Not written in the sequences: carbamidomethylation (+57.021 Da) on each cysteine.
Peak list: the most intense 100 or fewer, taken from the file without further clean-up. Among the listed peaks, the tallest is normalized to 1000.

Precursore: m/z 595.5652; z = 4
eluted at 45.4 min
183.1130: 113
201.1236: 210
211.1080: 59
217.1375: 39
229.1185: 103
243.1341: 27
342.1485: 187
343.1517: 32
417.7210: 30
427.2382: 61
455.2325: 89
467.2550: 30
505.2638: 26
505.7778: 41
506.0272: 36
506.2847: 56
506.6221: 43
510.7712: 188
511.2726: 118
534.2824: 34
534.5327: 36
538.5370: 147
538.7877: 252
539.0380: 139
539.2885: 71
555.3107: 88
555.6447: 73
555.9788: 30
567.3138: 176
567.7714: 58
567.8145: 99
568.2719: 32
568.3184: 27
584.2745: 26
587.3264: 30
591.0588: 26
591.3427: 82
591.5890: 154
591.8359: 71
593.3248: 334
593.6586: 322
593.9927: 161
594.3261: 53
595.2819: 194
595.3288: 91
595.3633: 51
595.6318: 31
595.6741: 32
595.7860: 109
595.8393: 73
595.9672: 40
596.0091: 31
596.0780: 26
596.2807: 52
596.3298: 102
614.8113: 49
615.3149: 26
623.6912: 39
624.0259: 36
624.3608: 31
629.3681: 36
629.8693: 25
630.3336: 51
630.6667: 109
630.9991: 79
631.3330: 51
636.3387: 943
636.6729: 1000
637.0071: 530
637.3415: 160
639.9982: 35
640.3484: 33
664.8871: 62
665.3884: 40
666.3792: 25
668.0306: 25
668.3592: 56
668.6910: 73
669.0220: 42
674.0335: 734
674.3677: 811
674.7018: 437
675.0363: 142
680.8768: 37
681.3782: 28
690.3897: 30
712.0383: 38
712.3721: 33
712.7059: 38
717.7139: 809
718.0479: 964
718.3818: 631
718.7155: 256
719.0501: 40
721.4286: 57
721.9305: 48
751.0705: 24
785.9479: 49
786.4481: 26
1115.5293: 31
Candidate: EVMLENFRNLLSVGHQSLHR (near certain, 99%)
PTMs: none
Molecular formula: C103H167N33O30S
Theoretical neutral mass: 2378.2277 Da
Mass error: +1.7 ppm
Bonds covered: 12 of 19
Precursor neutral mass: 2378.232 Da
Residues the ladder does not order: E1-V2, N9-L10, G14-H15, Q16-R20
Peak annotations: y5 640.3484, y7^2 417.7210, y8^2 467.2550, y9^2 510.7712, y10^2 567.3138, y12^2 680.8768, y13^3 506.2847, y14^3 555.3107, y15^3 593.3248, y16^3 636.3387, y17^3 674.0335, y17^4 505.7778, y18^3 717.7139, y18^4 538.5370, b2 229.1185, b2-H2O 211.1080, b3-H2O 342.1485, b4-H2O 455.2325, b5-H2O 584.2745, b9-H2O 1115.5293, b10-H2O^2 614.8113, a2 201.1236, parent-H2O^4 591.0588, internal-LE 243.1341, b3-H2O isotope 343.1517, y17^4 isotope 506.0272, y13^3 isotope 506.6221, y9^2 isotope 511.2726, y18^4 isotope 538.7877, y18^4 2nd isotope 539.0380, y18^4 3rd isotope 539.2885, y14^3 isotope 555.6447, y14^3 2nd isotope 555.9788, y10^2 isotope 567.8145, y10^2 2nd isotope 568.3184, y15^3 isotope 593.6586, y15^3 2nd isotope 593.9927, y15^3 3rd isotope 594.3261, b10-H2O^2 isotope 615.3149, y16^3 isotope 636.6729, y16^3 2nd isotope 637.0071, y16^3 3rd isotope 637.3415, y17^3 isotope 674.3677, y17^3 2nd isotope 674.7018, y17^3 3rd isotope 675.0363, y12^2 isotope 681.3782, y18^3 isotope 718.0479, y18^3 2nd isotope 718.3818, y18^3 3rd isotope 718.7155

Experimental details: Recorded for this sample: run type: standard. How were the ions fragmented? By HCD. Origin: chemical peptide synthesis.